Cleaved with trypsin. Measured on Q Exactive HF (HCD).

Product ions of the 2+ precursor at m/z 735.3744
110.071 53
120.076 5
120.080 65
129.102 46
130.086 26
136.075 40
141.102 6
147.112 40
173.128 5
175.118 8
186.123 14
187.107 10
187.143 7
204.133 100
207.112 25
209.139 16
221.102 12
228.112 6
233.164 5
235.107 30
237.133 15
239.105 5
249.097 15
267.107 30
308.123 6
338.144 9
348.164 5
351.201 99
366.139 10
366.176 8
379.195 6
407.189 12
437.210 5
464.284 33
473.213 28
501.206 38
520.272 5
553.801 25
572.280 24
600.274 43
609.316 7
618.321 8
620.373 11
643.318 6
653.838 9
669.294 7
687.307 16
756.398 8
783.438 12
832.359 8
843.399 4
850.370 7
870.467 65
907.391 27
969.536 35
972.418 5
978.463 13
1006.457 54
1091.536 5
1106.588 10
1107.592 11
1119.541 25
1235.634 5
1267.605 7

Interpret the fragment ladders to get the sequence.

The 2+ precursor at m/z 735.3744 corresponds to a neutral mass of 1468.734 Da.

Stepping through the y ions from the C-terminus, beginning from water plus a proton (19.018):
y1 147.112: +128.094 = K
y2 204.133: +57.021 = G
y3 351.201: +147.068 = F
y4 464.284: +113.083 = L/I
y? 620.373: +156.089 = perhaps R, or G + V (order unknown)
y? 783.438: +163.065 = Y
y? 870.467: +87.029 = S
y? 969.536: +99.069 = V
y? 1106.588: +137.052 = H
y? 1235.634: +129.046 = E
Difference between MH+ and the last y ion: 234.11 = perhaps A + Y, or F + S, or H + P (order unknown)

b fragments, read from the N-terminus, starting with one proton (1.007):
b2 235.107: +234.100 = perhaps A + Y, or F + S, or H + P (order unknown)
b4 501.206: +266.099 = perhaps E + H (order unknown)
b5 600.274: +99.068 = V
b6 687.307: +87.033 = S
b7 850.370: +163.063 = Y
b8 907.391: +57.021 = G
b9 1006.457: +99.066 = V
b10 1119.541: +113.084 = L/I
Gap from the last b ion to MH+ - H2O: 332.19 = an unread stretch

Reading, N- to C-terminus: (234.100 Da)EHVSYGVLFGK (unresolved stretches are given as masses). I and L are not distinguished.

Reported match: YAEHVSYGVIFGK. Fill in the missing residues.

- YA: calculated 234.100, observed 234.100
Peptide mass: 1468.735 Da (calculated).

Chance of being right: 99%
Peak assignments:
mz,ion
204.133,y2
351.201,y3
120.080,imm(F)
870.467,y8
1006.457,b9
110.071,imm(H)
129.102,y1-H2O
600.274,b5
136.075,imm(Y)
147.112,y1
501.206,b4
969.536,y9
464.284,y4
235.107,b2
267.107,int. EH
473.213,a4
907.391,b8
130.086,y1-NH3
553.801,y10++
1119.541,b10
207.112,a2
572.280,a5
209.139,int. HV-CO
687.307,b6
249.097,int. EH-H2O
237.133,int. HV
186.123,y2-H2O
978.463,a9
783.438,y7
407.189,int. VSYG
1107.592,y10 13C
620.373,y6
187.107,y2-NH3
1106.588,y10
338.144,int. AEH
653.838,y12++
366.176,int. EHV
832.359,b7-H2O
618.321,y11++
609.316,y11-H2O++
850.370,b7
669.294,b6-H2O
308.123,int. SYG
1235.634,y11
437.210,int. AEHV
348.164,int. EHV-H2O